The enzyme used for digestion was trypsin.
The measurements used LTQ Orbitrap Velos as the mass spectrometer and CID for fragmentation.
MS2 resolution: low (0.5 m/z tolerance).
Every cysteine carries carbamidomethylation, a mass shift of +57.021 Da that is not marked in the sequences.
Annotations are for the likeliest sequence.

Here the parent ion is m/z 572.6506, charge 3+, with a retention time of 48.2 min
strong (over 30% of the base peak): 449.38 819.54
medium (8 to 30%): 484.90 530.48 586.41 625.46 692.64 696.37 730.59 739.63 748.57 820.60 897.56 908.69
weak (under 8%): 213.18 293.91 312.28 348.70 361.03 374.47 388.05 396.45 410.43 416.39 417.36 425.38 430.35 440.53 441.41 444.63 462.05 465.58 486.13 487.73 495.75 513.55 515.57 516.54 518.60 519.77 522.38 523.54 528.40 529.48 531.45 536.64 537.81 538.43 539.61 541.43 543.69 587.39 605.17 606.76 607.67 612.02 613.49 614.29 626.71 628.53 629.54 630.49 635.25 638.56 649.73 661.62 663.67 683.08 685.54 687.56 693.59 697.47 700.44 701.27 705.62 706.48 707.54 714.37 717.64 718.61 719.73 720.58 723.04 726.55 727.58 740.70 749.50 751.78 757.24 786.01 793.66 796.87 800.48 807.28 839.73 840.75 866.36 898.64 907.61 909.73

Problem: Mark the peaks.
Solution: 586.41 (y5) | 685.54 (y6) | 800.48 (y7) | 897.56 (y8) | 449.38 (y8 2+) | 484.90 (y9 2+) | 522.38 (b5) | 748.57 (b7) | 819.54 (b8) | 730.59 (b7-H2O) | 587.39 (y5 iso1) | 749.50 (b7 iso1) | 820.60 (b8 iso1) | 898.64 (y8 iso1)

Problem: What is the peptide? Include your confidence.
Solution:
* AAIHELLAPDVPDVQK 0.99

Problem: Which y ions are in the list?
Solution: y5, y6, y7, y8 and y9.